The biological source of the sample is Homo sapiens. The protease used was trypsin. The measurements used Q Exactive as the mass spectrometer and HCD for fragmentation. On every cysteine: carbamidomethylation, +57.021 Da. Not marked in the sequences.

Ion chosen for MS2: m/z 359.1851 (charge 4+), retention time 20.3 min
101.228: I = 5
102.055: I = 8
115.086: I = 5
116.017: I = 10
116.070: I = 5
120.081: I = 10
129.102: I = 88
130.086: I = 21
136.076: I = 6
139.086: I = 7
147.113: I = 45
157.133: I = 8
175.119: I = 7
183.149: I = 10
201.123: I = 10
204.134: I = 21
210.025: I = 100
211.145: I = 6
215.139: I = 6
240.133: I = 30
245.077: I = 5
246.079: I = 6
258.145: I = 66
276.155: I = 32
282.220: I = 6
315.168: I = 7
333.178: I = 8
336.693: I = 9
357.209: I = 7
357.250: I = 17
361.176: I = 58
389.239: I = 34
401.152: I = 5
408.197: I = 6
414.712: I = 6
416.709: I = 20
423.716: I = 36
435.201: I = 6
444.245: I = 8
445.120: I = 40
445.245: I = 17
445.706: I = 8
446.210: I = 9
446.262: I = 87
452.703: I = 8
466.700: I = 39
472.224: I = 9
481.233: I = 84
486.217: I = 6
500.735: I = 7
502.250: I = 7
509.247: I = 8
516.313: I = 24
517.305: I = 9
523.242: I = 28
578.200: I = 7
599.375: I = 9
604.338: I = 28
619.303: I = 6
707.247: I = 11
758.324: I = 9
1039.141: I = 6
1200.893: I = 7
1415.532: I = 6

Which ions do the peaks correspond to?
147.113 -> y1; 276.155 -> y2; 389.239 -> y3; 599.375 -> y5; 258.145 -> b2; 578.200 -> b4; 707.247 -> b5; 466.700 -> b7^2; 523.242 -> b8^2; 129.102 -> y1-H2O; 130.086 -> y1-NH3; 240.133 -> b2-H2O; 401.152 -> b3-NH3; 102.055 -> imm E

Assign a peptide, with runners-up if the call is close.
KECCEKPLLEK
Confidence: confident, 99%

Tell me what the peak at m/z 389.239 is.
What appears at m/z 389.239 is y3, namely the last 3 residues (LEK), charge 1+.

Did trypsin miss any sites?
1, namely after K1.

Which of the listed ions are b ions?
b2, b4, b5, b7 and b8.